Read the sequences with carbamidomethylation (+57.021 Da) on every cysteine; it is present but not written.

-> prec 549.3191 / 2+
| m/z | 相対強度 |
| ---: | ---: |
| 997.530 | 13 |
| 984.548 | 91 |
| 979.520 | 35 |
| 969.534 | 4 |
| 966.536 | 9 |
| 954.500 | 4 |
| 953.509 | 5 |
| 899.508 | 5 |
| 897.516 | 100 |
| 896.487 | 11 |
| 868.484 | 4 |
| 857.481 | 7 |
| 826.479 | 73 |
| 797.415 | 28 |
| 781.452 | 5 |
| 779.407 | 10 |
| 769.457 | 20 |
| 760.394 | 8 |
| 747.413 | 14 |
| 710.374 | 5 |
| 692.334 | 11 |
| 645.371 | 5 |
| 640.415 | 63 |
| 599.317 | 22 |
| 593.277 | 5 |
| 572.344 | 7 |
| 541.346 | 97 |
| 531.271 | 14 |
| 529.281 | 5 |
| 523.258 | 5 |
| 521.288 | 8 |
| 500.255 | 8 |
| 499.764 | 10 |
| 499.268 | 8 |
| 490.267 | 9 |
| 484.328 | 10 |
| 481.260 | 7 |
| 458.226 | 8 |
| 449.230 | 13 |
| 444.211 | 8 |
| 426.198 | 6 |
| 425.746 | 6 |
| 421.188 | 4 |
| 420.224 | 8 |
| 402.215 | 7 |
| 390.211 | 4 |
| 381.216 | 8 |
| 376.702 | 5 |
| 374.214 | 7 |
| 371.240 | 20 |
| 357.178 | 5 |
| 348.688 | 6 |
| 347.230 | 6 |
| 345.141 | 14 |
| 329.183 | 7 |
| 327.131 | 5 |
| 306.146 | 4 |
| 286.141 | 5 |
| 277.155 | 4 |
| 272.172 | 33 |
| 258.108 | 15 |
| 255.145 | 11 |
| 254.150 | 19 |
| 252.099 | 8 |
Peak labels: 272.172 is y2 | 371.240 is y3 | 484.328 is y4 | 541.346 is y5 | 640.415 is y6 | 769.457 is y7 | 897.516 is y9 | 984.548 is y10 | 329.183 is b4 | 458.226 is b5 | 255.145 is y2-NH3 | 966.536 is y10-H2O | 254.150 is b3-H2O | 258.108 is int AGE | 286.141 is int GEV | 345.141 is int SAGE | 357.178 is int AGEV
Candidate: ISAGEVGLVPR
Estimated confidence: 99%
Elemental formula: C48H84N14O15 | Monoisotopic mass: 1096.6241 Da | Intensity explained: 53% | Bonds covered: 8 of 10 | Protein match: Endoribonuclease YbeY (ybeY, Q1D375) | Position in protein: 82-92 | Neutral mass: 1096.624 Da | Order not fixed by the main ion series: A3-G4, P10-R11

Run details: The biological material was derived from Myxococcus xanthus DK 1622. Sample conditions: strain: DK1622 background; material: cells. Digestion enzyme: trypsin. Data were collected with HCD fragmentation on Orbitrap Exploris 480.